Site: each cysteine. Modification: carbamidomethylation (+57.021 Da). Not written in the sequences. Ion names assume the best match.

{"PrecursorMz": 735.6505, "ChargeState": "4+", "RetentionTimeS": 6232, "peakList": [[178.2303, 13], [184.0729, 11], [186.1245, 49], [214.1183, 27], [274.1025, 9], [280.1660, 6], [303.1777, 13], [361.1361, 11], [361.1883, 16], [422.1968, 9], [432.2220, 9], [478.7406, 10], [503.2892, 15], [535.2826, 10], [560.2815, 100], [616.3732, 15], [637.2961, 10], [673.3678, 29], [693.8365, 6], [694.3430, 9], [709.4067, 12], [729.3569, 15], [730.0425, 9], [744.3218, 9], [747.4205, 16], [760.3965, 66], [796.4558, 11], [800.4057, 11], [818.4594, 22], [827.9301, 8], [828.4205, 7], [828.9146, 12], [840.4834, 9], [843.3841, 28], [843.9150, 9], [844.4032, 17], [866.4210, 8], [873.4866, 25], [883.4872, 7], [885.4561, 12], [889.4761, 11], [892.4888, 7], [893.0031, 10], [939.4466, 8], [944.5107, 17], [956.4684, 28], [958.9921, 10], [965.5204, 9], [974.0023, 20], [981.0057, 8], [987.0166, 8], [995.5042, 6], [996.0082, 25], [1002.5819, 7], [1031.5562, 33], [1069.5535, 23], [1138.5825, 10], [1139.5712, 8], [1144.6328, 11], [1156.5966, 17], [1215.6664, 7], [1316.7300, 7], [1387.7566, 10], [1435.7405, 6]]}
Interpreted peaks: 303.1777 (y_2 +QR) | 432.2220 (y_3 +E) | 560.2815 (y_5 +GA) | 673.3678 (y_6 +L) | 760.3965 (y_7 +S) | 873.4866 (y_8 +L) | 944.5107 (y_9 +A) | 1031.5562 (y_10 +S) | 1144.6328 (y_11 +L) | 1215.6664 (y_12 +A) | 1316.7300 (y_13 +T) | 1387.7566 (y_14 +A) | 892.4888 (y_18++) | 274.1025 (b_3 +SGE) | 361.1361 (b_4 +S) | 744.3218 (b_8) | 843.3841 (b_9 +V) | 956.4684 (b_10 +L) | 1069.5535 (b_11 +L) | 1156.5966 (b_12 +S) | 883.4872 (y_18-H2O++) | 939.4466 (b_10-NH3) | 1138.5825 (b_12-H2O) | 1139.5712 (b_12-NH3) | 1435.7405 (b_15-H2O) | 186.1245 (int(NV-CO)) | 214.1183 (int(NV))
Best candidate: SGESPTANVLLSPLSVATALSALSLGAEQR
Confidence in the match: very strong, 99%
Calculated monoisotopic mass: 2938.5611 Da | Share of listed intensity explained: 57% | Backbone bonds with an ion: 19 of 29 | Organism: Bos taurus | Residues the ladder does not order: S1-E3, P5-N8, P13-V16, G26-A27, Q29-R30

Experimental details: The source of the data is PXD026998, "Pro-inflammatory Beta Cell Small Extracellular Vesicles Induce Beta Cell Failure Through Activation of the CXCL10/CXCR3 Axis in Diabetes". Sampled organism(s): Mus musculus. Recorded for this sample: strain: MIN6; material: small extracellular vesicles from beta cells; treatment: pro-inflammatory cytokines. Digestion was done with trypsin. Spectra were recorded on Orbitrap Fusion Lumos using HCD fragmentation.